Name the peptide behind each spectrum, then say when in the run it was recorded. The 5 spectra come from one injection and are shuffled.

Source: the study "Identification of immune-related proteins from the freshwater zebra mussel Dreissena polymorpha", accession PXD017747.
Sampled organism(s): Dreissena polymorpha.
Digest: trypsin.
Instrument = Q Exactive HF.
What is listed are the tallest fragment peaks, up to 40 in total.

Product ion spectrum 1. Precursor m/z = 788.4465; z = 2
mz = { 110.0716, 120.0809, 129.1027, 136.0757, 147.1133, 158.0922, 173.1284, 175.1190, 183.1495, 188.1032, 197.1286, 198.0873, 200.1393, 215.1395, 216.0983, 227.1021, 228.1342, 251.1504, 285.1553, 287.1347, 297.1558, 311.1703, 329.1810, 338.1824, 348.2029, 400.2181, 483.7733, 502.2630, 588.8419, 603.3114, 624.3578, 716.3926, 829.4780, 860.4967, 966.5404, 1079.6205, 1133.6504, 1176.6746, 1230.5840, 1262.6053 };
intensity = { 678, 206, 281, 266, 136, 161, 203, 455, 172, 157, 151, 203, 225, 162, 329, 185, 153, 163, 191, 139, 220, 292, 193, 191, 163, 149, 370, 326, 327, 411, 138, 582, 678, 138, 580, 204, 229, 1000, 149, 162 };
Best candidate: ITNAPLHLITPTER - 99%
Identified fragments:
110.07	Imm-H
158.09	y1-NH3
175.12	y1
188.10	int TN-CO
197.13	b2-H2O
198.09	int TN-H2O
215.14	b2
216.10	int TN
251.15	int LH
287.13	y2-NH3
311.17	b3-H2O
329.18	b3
348.20	int PLH
400.22	b4
483.77	y8++
502.26	y4
588.84	y10++
603.31	y5
624.36	y11++
716.39	y6
829.48	y7
860.50	b8
966.54	y8
1079.62	y9
1176.67	y10
Elution time: 51.6 minutes

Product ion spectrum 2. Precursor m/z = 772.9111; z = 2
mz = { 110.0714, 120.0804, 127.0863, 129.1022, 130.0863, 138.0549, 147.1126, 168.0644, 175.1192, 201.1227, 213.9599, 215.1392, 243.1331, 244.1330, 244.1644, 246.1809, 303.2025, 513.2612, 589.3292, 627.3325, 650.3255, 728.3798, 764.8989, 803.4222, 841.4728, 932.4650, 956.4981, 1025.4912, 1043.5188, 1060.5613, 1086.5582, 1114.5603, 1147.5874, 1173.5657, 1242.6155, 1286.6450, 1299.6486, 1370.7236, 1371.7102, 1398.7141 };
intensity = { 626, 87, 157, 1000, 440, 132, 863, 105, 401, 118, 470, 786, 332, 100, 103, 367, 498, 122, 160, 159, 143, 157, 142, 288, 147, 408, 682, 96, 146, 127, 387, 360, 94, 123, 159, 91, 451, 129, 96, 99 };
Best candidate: RGQWVTLDSAQGVK - 99%
Identified fragments:
129.10	y1-H2O
130.09	y1-NH3
147.11	y1
201.12	int VT
215.14	int TL
246.18	y2
303.20	y3
513.26	b9-H2O++
589.33	y6
627.33	b5
650.33	b12++
728.38	b6
841.47	b7
956.50	b8
1043.52	b9
1114.56	b10
1242.62	b11
1299.65	b12
1370.72	y13-H2O
1371.71	y13-NH3
1398.71	b13
Elution time: 43.1 minutes

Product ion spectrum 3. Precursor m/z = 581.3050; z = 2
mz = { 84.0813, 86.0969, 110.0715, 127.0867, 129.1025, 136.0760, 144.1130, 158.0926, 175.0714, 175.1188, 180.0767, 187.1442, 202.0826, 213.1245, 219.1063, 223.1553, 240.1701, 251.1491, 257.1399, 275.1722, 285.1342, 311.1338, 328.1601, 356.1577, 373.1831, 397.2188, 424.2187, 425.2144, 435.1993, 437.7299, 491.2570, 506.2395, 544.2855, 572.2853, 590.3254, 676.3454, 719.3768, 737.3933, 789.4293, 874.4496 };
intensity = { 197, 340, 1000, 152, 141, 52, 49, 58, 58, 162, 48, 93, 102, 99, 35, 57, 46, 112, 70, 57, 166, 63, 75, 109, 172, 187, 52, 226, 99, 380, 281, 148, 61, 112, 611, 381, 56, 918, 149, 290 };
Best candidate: SSLHFVSASAR - 99%
Identified fragments:
86.10	Imm-L/I
110.07	Imm-H
158.09	y1-NH3
175.07	b2
175.12	y1
223.16	int LH-CO
251.15	int LH
257.14	int HF-CO
285.13	int HF
397.22	a4
425.21	b4
437.73	y8++
491.26	y5
544.29	a5
572.29	b5
590.33	y6
719.38	y7-H2O
737.39	y7
874.45	y8
Elution time: 31.0 minutes

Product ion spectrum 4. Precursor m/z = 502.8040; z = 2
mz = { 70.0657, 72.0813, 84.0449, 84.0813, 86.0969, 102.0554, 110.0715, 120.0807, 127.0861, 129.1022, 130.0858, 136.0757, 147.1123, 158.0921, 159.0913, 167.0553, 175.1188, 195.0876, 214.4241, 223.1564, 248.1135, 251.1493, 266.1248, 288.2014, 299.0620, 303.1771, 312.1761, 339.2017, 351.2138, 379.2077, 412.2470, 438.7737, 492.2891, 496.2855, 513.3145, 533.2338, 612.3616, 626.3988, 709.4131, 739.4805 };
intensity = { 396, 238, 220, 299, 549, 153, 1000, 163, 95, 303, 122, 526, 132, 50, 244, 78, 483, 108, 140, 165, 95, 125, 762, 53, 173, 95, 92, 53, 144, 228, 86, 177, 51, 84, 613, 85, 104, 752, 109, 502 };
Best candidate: AGHILPLQR - 99%
Identified fragments:
70.07	Imm-P
84.04	Imm-Q-NH3
86.10	Imm-L/I
110.07	Imm-H
158.09	y1-NH3
175.12	y1
195.09	int GH
223.16	int HI-CO
248.11	b3-H2O
251.15	int HI
266.12	b3
303.18	y2
339.20	int PLQ
351.21	a4
379.21	b4
438.77	y7++
492.29	b5
496.29	y4-NH3
513.31	y4
626.40	y5
739.48	y6
Elution time: 34.3 minutes

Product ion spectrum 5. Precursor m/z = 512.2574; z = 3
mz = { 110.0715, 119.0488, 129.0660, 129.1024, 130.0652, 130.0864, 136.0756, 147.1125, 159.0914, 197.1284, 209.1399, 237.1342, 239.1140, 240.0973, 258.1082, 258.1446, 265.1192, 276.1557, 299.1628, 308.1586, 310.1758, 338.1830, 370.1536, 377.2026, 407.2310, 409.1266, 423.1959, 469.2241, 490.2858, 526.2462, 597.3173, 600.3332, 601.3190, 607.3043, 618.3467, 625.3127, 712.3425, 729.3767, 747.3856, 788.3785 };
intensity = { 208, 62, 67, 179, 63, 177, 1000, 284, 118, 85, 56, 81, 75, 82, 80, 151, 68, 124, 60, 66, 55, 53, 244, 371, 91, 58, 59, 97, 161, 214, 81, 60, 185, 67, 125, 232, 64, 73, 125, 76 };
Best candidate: MTHVGVYEQITEK - 99%
Identified fragments:
110.07	Imm-H
129.10	y1-H2O
130.09	y1-NH3
136.08	Imm-Y
147.11	y1
237.13	y4-NH3++
239.11	int TH
240.10	int EQ-H2O
258.11	int EQ
258.14	y2-H2O
276.16	y2
338.18	int THV
370.15	b3
377.20	y3
469.22	b4
490.29	y4
526.25	b5
597.32	a6
600.33	y5-H2O
601.32	y5-NH3
607.30	b6-H2O
618.35	y5
625.31	b6
729.38	y6-H2O
747.39	y6
788.38	b7
Elution time: 39.0 minutes